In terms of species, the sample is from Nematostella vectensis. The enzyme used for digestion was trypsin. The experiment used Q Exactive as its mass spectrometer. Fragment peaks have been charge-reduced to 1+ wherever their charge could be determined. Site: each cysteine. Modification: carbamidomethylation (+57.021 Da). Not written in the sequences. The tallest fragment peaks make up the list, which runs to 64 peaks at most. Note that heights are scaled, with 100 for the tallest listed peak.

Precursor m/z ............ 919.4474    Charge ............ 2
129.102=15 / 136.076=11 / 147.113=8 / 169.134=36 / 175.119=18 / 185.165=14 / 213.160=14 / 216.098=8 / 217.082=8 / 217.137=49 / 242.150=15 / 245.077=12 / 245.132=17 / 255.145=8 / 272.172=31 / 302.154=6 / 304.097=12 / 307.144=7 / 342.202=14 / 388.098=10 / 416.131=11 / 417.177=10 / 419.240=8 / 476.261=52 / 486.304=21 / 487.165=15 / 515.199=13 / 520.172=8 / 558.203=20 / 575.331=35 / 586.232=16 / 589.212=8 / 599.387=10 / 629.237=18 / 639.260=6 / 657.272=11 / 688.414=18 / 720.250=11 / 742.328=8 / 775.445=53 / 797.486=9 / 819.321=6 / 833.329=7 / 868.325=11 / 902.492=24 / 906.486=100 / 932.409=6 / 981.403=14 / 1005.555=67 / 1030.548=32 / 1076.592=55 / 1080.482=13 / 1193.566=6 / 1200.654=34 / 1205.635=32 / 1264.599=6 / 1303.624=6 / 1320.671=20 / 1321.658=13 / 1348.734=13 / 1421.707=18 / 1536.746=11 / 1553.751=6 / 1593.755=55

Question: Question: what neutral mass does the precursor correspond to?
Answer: It is 1836.880 Da, since (m/z − 1.00728) × 2 gives that value.

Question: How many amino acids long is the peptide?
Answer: Residues: 17.

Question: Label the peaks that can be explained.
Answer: 175.119 y1; 185.165 internal IV-CO; 213.160 internal IV; 217.082 internal DT; 217.137 a2; 245.077 internal DE; 245.132 b2; 255.145 y2-NH3; 272.172 y2; 302.154 b3; 304.097 internal MGD; 417.177 b4; 419.240 y3; 476.261 y4; 575.331 y5; 688.414 y6; 775.445 y7; 833.329 b8; 906.486 y8; 932.409 b9; 1005.555 y9; 1076.592 y10; 1205.635 y11; 1303.624 y12-NH3; 1320.671 y12; 1421.707 y13; 1536.746 y14; 1593.755 y15

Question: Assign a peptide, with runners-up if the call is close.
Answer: IMGDTDEAVMSIVGFPR - 0.99

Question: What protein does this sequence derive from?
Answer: Glutamate--cysteine ligase (NEMVEDRAFT_v1g180776, A7RQE0), residues 134 to 150.

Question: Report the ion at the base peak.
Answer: You are looking at y8 at m/z 906.486, which corresponds to the last 8 residues (MSIVGFPR), charge 1+.